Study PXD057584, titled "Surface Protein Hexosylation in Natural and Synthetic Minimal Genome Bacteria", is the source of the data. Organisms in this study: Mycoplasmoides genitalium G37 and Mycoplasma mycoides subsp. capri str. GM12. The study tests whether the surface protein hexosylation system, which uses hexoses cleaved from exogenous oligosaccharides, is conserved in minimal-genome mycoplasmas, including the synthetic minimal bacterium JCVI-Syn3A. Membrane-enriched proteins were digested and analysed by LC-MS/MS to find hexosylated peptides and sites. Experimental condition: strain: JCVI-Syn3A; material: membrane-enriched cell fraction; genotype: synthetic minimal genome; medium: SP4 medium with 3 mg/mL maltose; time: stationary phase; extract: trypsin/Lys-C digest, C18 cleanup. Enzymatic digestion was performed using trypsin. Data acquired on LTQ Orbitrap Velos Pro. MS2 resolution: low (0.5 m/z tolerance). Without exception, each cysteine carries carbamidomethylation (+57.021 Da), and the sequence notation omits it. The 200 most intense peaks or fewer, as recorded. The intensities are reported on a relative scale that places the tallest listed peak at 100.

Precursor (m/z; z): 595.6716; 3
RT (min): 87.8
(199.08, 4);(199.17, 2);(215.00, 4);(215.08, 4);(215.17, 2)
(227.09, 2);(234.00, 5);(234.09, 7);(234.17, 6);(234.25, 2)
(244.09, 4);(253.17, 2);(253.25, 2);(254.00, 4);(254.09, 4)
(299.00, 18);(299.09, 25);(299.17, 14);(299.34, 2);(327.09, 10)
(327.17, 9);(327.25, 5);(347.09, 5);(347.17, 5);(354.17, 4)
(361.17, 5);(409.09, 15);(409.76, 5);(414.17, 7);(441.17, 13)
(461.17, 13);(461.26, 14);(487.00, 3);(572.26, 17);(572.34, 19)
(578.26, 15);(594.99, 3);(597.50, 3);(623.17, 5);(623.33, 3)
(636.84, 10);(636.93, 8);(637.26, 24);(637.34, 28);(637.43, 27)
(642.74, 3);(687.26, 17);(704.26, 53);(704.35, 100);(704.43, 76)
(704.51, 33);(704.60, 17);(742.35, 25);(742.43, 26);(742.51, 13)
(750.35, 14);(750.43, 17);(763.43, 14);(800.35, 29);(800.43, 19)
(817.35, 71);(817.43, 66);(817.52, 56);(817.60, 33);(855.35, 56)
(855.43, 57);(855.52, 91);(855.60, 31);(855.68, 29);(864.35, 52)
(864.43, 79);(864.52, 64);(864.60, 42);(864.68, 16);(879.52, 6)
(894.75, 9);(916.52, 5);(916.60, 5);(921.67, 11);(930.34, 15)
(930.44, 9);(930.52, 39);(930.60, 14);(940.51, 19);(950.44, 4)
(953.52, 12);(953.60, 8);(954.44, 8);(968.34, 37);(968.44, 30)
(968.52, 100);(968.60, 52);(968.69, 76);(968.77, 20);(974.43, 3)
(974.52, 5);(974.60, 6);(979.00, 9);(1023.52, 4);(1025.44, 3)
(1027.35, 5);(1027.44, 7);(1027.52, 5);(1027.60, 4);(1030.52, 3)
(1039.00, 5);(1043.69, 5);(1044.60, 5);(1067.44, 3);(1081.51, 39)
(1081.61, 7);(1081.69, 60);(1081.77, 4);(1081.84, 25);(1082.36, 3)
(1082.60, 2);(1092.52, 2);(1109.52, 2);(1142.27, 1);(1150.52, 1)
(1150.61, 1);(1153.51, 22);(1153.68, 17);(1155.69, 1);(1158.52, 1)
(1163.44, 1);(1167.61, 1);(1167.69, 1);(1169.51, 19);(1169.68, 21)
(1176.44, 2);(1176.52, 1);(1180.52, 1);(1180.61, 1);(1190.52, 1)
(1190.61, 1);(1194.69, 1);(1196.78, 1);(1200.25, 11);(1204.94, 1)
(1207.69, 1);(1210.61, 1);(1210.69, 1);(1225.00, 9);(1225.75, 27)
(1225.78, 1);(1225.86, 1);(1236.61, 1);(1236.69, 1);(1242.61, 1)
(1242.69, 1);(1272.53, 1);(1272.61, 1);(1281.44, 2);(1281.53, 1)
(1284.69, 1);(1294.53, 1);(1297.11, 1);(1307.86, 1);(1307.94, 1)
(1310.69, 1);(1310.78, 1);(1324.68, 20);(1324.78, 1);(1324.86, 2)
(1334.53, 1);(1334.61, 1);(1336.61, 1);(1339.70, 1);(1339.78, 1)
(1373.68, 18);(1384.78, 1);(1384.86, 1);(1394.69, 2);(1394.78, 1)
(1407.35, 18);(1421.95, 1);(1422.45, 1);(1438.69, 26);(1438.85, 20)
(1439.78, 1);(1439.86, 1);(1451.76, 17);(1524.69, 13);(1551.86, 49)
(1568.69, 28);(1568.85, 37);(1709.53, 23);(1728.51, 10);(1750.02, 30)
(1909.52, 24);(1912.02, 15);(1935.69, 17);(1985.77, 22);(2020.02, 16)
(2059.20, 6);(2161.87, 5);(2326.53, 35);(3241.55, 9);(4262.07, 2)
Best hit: KELIEEIIINENISK [99%]
PTMs: none | Elemental formula: C79H137N19O27 | Matched intensity: 25% | Backbone bonds with an ion: 7 of 14 | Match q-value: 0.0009 | Protein: DNA-binding protein HU 1 (hupA, A0AAE2EIR9) | Measured neutral mass: 1783.993 Da
Annotated peaks: y2 (234.09) | y3 (347.09) | b3-NH3 (354.17) | y7(2+) (409.09) | y4 (461.26) | y5-H2O (572.34) | y10-NH3(2+) or y10-H2O(2+) (578.26) | y6-NH3 (687.26) | y6 (704.35) | b6 (742.43) | y7-NH3 (800.35) | y7 (817.35) | b7 (855.52) | y8 (930.52) | b8-H2O (950.44) | b8 (968.52) | y9 (1043.69) | b9 (1081.69) | b11 (1324.68) | b12 (1438.69) | b13 (1551.86)